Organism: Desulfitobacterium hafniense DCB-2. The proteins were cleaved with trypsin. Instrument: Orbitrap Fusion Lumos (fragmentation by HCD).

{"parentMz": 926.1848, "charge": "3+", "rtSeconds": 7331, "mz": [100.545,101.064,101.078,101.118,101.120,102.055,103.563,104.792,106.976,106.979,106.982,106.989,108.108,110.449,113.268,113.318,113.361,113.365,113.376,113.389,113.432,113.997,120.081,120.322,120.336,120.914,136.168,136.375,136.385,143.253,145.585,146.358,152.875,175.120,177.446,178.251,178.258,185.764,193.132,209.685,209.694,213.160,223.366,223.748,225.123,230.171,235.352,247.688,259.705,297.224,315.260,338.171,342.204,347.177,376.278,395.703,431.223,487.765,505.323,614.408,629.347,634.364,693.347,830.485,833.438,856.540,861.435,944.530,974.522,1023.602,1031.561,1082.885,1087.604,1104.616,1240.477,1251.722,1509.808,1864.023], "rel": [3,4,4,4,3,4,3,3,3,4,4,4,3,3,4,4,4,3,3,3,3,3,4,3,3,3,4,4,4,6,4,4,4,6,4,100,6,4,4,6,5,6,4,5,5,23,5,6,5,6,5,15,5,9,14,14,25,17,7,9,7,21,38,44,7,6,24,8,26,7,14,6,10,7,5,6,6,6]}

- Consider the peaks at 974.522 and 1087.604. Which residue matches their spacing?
  The distance between the peaks is 113.082, which fits the residue mass of leucine or isoleucine (L/I), 113.084.

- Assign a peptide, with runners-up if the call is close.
  [+229.1629]-NTTM[+15.9949]PAILVELGFISNPVEEK[+229.1629]
Probability correct: 0.99

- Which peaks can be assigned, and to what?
  102.055: imm. E
120.081: imm. F
230.171: tag ion
342.204: LVE internal
376.278: y1
505.323: y2
629.347: b4-CH4SO
634.364: y3
693.347: b4
830.485: y5
833.438: a6
861.435: b6
944.530: y6
974.522: b7
1023.602: b8-CH4SO
1031.561: y7
1087.604: b8
1251.722: b10-CH4SO

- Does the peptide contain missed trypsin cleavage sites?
  None were missed.

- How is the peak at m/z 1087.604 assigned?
  The ion b8 accounts for m/z 1087.604: the first 8 residues (NTTMPAIL), charge 1+.

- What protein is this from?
  N-acetylmuramoyl-L-alanine amidase (Dhaf_4484, B8FWI7), residues 498 to 518.